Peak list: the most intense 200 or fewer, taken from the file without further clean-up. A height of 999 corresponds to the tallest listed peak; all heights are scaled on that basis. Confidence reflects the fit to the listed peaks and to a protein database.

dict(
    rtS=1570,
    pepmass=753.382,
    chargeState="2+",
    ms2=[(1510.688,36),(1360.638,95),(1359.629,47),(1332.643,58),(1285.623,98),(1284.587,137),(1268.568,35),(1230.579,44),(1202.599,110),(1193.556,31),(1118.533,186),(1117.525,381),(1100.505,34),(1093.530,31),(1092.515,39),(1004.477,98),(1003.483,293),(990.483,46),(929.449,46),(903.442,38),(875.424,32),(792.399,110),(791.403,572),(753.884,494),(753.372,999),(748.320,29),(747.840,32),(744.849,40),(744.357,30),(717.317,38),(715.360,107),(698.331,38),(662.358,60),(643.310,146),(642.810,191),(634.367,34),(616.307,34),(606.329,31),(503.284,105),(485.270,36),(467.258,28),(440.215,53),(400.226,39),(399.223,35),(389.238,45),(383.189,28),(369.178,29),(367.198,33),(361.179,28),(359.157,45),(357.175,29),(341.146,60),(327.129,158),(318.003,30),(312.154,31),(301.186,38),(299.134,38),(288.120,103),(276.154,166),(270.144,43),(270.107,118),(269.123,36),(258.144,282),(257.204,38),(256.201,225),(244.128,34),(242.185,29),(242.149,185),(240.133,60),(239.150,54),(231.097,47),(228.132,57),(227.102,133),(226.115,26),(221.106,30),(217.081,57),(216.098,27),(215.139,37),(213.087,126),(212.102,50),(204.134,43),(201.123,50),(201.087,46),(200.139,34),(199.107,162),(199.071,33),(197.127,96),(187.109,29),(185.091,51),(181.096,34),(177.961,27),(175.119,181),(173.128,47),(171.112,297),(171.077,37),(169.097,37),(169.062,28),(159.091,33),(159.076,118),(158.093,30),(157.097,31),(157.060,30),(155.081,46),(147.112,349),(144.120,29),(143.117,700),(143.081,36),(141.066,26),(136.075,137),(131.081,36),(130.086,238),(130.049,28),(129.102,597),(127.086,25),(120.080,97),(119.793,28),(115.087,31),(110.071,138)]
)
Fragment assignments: 129.10 a1; 130.09 y1-NH3; 136.08 Imm-Y; 147.11 y1; 157.10 b1; 258.14 y2-H2O; 276.15 y2; 327.13 internal PDN; 357.18 internal NIE; 389.24 y3; 440.22 internal PDNI; 485.27 y4-H2O; 503.28 y4; 634.37 a5; 662.36 b5; 698.33 y6-NH3; 715.36 y6; 791.40 b6; 1003.48 b8; 1004.48 b8 isotope; 1100.51 b9-NH3; 1117.53 b9; 1118.53 b9 isotope; 1193.56 y10; 1332.64 y11-NH3
Candidates, best first: {"(+57.02)-VRYSVEPDNIEK": "more likely than not, 75%", "none of these": "less likely, 25%"}
Observed mass: 1504.749 Da

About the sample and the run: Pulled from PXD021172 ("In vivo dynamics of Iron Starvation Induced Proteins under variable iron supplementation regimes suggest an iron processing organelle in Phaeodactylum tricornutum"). Taxonomy: Phaeodactylum tricornutum. Conditions of this sample: material: cells. Proteins were digested with trypsin. These spectra were measured on Q Exactive Plus.